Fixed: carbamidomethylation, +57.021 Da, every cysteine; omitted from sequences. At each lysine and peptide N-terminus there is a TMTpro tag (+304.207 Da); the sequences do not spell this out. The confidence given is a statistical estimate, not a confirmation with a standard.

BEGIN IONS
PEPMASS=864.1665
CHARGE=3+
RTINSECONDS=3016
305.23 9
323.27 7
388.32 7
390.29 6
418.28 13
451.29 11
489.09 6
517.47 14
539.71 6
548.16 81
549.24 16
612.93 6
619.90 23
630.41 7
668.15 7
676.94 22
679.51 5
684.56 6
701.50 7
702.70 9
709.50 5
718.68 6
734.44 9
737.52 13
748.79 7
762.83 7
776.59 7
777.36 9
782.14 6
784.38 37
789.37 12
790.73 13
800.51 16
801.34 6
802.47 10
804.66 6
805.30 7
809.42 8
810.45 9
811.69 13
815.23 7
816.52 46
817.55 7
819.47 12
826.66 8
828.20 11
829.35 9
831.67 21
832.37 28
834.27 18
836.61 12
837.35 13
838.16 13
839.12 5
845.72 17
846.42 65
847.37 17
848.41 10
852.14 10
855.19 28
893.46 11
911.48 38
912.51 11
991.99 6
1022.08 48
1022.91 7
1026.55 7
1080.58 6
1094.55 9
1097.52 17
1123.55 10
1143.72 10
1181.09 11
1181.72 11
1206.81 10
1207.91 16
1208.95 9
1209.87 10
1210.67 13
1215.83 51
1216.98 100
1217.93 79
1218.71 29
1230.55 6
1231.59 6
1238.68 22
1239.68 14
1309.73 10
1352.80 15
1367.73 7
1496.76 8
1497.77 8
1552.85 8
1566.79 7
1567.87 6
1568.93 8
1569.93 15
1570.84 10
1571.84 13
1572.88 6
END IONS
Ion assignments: 451.29: y1 +K, 1094.55: y4 +NKP, 1352.80: y6 +EE, 676.94: y6²⁺, 734.44: y7²⁺ +D, 737.52: b1 +K, 1123.55: b4 +QEE, 1238.68: b5 +D, 619.90: b5²⁺, 1367.73: b6 +E, 684.56: b6²⁺, 1496.76: b7 +E, 748.79: b7²⁺, 1022.08: b9²⁺ +NK, 709.50: a1, 548.16: y2 or y4²⁺, 1239.68: b5 13C, 1497.77: b7 13C
Proposed sequence: KQEEDEENKPK
P(correct): 0.99
Modifications: only the fixed ones; Precursor error: +0.8 ppm; Bond coverage: 7 of 10; From protein: Ankyrin repeat and KH domain-containing protein 1 (ANKHD1, Q8IWZ3); Position in protein: 1470-1480; Organism: Homo sapiens; Order not shown by the fragments: Q2-E4, N8-K9

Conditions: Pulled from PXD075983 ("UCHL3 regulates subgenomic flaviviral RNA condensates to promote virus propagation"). The origin of the sample is Homo sapiens. Recorded for this sample: strain: HEK293; material: streptavidin pulldown of cell lysate; extract: biotinylated proteins (BASU proximity labelling, streptavidin enrichment); mixed conditions: ZIKV sfRNA-BoxB or control RNA motif, Zika virus or mock infection. Digested with trypsin. Spectra were recorded on Q Exactive HF using CID fragmentation. The fragment scans are low resolution (about ±0.5 m/z).